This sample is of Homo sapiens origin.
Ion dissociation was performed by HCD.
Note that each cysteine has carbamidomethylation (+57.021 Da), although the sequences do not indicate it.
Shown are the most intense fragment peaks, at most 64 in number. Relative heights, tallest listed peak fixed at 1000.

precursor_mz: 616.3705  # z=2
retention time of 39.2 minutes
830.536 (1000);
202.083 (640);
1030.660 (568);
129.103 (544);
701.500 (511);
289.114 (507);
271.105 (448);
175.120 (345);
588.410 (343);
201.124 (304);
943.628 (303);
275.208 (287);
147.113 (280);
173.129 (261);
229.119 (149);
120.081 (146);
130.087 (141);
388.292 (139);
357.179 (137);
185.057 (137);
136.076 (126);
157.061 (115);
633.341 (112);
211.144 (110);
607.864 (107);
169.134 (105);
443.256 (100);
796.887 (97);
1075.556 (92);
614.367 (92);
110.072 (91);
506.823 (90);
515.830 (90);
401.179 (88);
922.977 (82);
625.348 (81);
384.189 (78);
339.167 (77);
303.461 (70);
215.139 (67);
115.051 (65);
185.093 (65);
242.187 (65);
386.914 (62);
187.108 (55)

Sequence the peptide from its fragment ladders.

Precursor (2+) at m/z 616.3705: neutral mass 1230.726 Da.

For the y series, read from the C-terminus and start from water plus a proton (19.018):
y1 147.113: +128.095 = K
y2 275.208: +128.095 = K
y3 388.292: +113.084 = L/I
y5 588.410: +200.118 = a gap (could be L/I + S, or T + V, in either order)
y6 701.500: +113.090 = L/I
y7 830.536: +129.036 = E
y8 943.628: +113.092 = L/I
y9 1030.660: +87.032 = S
Last y ion to whole peptide (MH+): 201.07 = a gap (could be N + S, in either order)

b series from the N-terminal end, starting value H+ (1.007):
b2 202.083: +201.076 = a gap (could be N + S, in either order)
b3 289.114: +87.031 = S

From these steps alone: (201.076 Da)SLEL(200.118 Da)LKK. L stands for leucine or isoleucine, which have the same mass.

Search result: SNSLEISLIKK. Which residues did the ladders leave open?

SN weighs 201.075, for the gap of 201.076.
SL weighs 200.116, for the gap of 200.118.
The whole peptide comes to 1230.718 Da, against 1230.726 measured.

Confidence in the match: 99%
Fragment annotation:
830.536,y7
202.083,b2
1030.660,y9
129.103,y1-H2O
701.500,y6
289.114,b3
271.105,b3-H2O
588.410,y5
201.124,int. SL
943.628,y8
275.208,y2
147.113,y1
173.129,int. SL-CO
130.087,y1-NH3
388.292,y3
185.057,b2-NH3
506.823,y9-H2O^2
515.830,y9^2
384.189,b4-H2O
242.187,int. IK